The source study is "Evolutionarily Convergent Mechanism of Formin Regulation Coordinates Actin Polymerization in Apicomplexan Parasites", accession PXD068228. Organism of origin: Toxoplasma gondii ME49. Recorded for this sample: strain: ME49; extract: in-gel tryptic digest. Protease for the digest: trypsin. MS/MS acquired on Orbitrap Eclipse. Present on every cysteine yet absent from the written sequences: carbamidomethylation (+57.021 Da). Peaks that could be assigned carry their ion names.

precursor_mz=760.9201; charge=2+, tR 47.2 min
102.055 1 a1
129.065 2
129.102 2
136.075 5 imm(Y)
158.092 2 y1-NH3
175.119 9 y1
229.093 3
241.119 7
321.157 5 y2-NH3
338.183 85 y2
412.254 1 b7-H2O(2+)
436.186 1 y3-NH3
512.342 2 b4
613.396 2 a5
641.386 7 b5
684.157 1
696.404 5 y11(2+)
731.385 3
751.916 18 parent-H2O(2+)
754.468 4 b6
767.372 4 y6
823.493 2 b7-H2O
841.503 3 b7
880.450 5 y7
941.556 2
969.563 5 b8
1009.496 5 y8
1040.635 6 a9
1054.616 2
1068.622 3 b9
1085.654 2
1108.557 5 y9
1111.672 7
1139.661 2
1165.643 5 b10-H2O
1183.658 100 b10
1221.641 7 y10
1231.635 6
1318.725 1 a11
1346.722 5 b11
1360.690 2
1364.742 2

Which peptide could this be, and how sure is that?
EK[+42.0470]IVEISQVDYR
Match confidence: 0.90
Also possible: none

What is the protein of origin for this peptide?
Alveolin domain containing intermediate filament IMC4 (ALV4, A0A125YPZ0), residues 158 to 169.

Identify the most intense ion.
m/z 1183.658 is labelled b10, which refers to the first 10 residues (EKIVEISQVD), charge 1+.

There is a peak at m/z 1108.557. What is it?
The signal at m/z 1108.557 corresponds to y9, namely the last 9 residues (VEISQVDYR), charge 1+.

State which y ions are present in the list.
y1, y2, y6, y7, y8, y9, y10 and y11.